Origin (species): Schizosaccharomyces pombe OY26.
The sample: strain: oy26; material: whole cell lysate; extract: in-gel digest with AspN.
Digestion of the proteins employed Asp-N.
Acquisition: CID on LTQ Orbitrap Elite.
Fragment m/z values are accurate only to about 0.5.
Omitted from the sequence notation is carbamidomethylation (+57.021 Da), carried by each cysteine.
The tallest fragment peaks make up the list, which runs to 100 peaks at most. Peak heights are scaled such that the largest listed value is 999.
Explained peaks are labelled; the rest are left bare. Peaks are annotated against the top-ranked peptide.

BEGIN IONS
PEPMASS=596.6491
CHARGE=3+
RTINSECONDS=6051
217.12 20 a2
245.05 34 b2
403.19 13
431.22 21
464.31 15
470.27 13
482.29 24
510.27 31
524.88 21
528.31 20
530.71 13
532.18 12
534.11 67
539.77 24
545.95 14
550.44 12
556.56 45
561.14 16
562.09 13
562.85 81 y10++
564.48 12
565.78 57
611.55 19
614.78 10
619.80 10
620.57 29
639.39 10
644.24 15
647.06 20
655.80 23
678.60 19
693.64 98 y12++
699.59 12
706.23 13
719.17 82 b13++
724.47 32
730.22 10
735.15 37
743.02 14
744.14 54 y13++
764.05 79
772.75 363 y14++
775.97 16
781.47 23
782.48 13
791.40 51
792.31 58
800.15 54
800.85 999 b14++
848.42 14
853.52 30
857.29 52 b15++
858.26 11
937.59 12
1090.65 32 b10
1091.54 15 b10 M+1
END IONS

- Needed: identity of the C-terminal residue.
  G (glycine).

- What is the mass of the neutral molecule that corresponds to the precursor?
  1786.925 Da, from (m/z − 1.00728) × 3.

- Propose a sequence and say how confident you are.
  DEGTFLRTGLKFAYIG, 0.99

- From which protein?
  Uba3-binding protein but2 (but2, P87167), residues 96 to 111.

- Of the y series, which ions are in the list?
  y10, y12, y13 and y14.